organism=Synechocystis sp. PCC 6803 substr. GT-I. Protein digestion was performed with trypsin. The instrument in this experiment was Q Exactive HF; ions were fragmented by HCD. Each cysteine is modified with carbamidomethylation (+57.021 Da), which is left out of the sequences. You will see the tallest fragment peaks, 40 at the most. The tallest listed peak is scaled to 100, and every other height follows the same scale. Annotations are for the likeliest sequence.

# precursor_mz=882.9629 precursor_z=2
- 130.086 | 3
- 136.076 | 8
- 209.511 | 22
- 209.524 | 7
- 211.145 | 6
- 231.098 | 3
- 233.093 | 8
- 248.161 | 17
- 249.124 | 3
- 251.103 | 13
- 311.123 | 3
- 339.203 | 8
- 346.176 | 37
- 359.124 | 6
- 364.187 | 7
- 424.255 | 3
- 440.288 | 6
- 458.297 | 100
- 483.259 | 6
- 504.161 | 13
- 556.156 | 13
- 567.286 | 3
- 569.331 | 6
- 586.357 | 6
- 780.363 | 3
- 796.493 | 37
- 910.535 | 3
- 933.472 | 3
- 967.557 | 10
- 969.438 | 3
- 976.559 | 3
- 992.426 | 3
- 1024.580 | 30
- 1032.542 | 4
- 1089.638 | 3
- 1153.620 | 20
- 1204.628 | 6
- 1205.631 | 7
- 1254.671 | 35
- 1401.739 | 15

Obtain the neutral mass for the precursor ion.
1763.911 Da, i.e. (m/z − 1.00728) × 2.

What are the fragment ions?
y1-NH3 at 130.09, Imm-Y at 136.08, internal PL at 211.15, internal TE at 231.10, b2-H2O at 233.09, y2 at 248.16, internal FT at 249.12, b2 at 251.10, internal PLQ at 339.20, b3-H2O at 346.18, b3 at 364.19, y4-H2O at 440.29, y4 at 458.30, y5-NH3 at 569.33, y5 at 586.36, b7-H2O at 780.36, y7 at 796.49, y8 at 910.54, y9 at 967.56, b9 at 969.44, y10 at 1024.58, y11 at 1153.62, y12 at 1254.67, y13 at 1401.74

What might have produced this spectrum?
YSLFTEGGNPLQPLTK
Reliability: 0.99
Runners-up: none found

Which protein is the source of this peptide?
Sll0148 protein (sll0148, P74453), residues 470 to 485.

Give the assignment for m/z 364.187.
The signal at m/z 364.187 is annotated b3: the first 3 residues (YSL), charge 1+.